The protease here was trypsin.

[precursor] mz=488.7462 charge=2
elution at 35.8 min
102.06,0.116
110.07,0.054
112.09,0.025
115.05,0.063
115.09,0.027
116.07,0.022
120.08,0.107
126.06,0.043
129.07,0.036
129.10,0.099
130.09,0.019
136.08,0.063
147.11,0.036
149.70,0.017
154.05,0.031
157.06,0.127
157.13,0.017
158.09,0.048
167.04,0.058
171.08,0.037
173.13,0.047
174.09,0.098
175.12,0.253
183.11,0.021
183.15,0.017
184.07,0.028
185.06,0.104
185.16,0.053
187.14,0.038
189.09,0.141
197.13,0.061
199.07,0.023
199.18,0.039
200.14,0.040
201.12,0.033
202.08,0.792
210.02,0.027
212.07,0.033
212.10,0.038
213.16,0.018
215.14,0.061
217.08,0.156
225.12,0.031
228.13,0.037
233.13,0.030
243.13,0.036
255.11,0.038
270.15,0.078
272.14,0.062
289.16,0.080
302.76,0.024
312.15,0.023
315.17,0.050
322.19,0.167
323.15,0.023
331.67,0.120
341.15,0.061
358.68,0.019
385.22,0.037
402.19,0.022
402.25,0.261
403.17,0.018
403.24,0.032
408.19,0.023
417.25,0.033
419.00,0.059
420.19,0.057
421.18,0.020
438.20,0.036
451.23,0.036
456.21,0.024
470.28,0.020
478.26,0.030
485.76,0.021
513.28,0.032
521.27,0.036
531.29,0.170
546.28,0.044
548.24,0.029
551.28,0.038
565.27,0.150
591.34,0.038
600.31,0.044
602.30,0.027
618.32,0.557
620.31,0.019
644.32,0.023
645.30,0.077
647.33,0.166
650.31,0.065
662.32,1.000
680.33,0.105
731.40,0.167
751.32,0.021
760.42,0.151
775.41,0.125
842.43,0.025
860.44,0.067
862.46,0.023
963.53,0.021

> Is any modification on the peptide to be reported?
Negative.

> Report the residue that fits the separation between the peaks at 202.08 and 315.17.
Subtraction gives 113.09, which matches the residue mass of leucine or isoleucine (L/I) (113.08).

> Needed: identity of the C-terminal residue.
The residue is arginine (R).

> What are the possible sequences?
SNLPNEFR
Probability correct: 99%

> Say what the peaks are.
102.06: immonium E, 112.09: immonium R-NH3, 120.08: immonium F, 158.09: y1-NH3, 174.09: a2, 175.12: y1, 184.07: b2-H2O, 185.06: b2-NH3, 200.14: internal-NL-CO, 202.08: b2, 212.10: internal-PN, 228.13: internal-NL, 315.17: b3, 322.19: y2, 323.15: y5-NH3²⁺, 331.67: y5²⁺, 341.15: internal-PNE, 451.23: y3, 548.24: y4-NH3, 565.27: y4, 644.32: y5-H2O, 645.30: y5-NH3, 662.32: y5, 775.41: y6

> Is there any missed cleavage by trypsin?
Missed sites: 0.

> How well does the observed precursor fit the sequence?
Computed m/z 488.7460, giving +0.5 ppm error.

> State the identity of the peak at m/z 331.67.
The identity of the m/z 331.67 peak is y5²⁺: the last 5 residues (PNEFR), charge 2+.